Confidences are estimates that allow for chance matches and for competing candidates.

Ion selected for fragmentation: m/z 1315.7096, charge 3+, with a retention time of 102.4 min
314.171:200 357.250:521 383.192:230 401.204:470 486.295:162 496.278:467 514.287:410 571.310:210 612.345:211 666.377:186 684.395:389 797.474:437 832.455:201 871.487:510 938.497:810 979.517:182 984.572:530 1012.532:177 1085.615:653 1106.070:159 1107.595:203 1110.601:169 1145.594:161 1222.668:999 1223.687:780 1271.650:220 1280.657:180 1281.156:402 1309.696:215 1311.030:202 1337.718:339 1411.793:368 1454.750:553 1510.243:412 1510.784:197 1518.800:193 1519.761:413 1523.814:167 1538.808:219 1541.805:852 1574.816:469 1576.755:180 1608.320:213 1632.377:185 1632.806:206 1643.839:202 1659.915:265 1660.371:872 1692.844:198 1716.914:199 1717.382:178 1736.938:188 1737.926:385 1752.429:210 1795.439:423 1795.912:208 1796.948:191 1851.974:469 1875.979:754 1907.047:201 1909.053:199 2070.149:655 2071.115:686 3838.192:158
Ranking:
- ISLEALGILQSFIHDVGLYPDQEAIHTLSAQLDLPK, probability 0.90
Calculated monoisotopic mass: 3944.0935 Da
Protein match: DNA-binding protein SATB2 (SATB2, Q9UPW6)
Measured neutral mass: 3944.107 Da
Stretches of unproven order: I1-A5, L6-G7, L9-I13, H14-V16, G17-L18, P20-D21, Q22-I25, S29-D33, L34-K36
Annotated peaks: 314.17 internal LEA | 357.25 y3 | 401.20 internal SLEA | 486.30 a5 | 496.28 b5-H2O | 514.29 b5 | 666.38 b7-H2O | 684.40 b7 | 797.47 b8 | 832.46 y15++ | 871.49 y8 | 938.50 y17++ | 984.57 y9 | 1085.62 y10 | 1145.59 y21-H2O++ | 1222.67 y11 | 1271.65 y23-H2O++ | 1280.66 y23++ | 1281.16 y23++ isotope | 1309.70 precursor-H2O+++ | 1518.80 y14-NH3 | 1574.82 y28++ | 1608.32 b30-NH3++ | 1736.94 b16 | 1875.98 y17 | 1907.05 b18 | 2070.15 b19

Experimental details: Organism: Homo sapiens. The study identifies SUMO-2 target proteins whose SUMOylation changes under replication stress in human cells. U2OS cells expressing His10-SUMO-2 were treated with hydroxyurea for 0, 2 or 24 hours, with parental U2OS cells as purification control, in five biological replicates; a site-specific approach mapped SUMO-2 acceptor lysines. Conditions of this sample: strain: U2OS; treatment: hydroxyurea; time: 2 h; extract: His10-SUMO-2 conjugate purification (denaturing). Digestion: trypsin. Dissociation method: HCD.